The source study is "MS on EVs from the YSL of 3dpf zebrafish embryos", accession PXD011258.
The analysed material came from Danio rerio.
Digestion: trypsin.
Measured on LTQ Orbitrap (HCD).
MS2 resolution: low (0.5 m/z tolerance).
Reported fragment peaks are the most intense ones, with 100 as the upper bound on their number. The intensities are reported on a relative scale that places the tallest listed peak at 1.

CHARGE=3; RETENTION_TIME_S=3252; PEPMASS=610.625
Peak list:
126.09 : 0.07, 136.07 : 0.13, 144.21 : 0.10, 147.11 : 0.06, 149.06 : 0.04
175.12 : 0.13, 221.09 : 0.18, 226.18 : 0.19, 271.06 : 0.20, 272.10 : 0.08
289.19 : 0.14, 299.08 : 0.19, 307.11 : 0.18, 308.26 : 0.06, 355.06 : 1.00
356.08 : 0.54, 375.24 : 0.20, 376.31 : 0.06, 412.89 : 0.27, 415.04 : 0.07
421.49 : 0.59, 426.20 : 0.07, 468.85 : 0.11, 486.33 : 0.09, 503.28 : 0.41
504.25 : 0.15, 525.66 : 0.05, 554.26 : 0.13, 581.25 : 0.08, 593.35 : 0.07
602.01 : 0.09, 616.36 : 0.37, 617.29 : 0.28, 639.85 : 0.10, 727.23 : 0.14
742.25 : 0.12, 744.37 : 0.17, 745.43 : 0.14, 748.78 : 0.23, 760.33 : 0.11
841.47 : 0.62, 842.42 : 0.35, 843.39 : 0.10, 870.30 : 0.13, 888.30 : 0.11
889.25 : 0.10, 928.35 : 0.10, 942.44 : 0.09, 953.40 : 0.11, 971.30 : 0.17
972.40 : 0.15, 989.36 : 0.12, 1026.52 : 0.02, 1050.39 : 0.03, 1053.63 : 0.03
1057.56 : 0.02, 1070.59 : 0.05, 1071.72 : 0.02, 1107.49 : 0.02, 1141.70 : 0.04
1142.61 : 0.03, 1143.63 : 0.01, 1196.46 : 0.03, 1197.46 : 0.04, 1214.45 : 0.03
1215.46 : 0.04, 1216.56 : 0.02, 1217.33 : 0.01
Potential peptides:
* (ac)-EYGC(cam)HAQTPQIQSIR, 0.65
Neutral mass: 1828.853 Da
Fragment annotation: immonium Y at 136.07, y1 at 175.12, a2 at 307.11, y3 at 375.24, y3 13C at 376.31, y7++ at 421.49, b8-H2O++ or y4-NH3 at 486.33, y4 at 503.28, y4 13C at 504.25, y5 at 616.36, y11++ at 639.85, b6-H2O at 742.25, y6 at 744.37, y13++ at 748.78, b6 at 760.33, y7 at 841.47, y7 13C at 842.42, b7-H2O at 870.30, b7 at 888.30, y8 at 942.44, b8 at 989.36, y9-NH3 at 1053.63, y9 at 1070.59, y9 13C at 1071.72, y10 at 1141.70, y10 13C at 1142.61, b10-H2O at 1196.46, b10-NH3 at 1197.46, b10 at 1214.45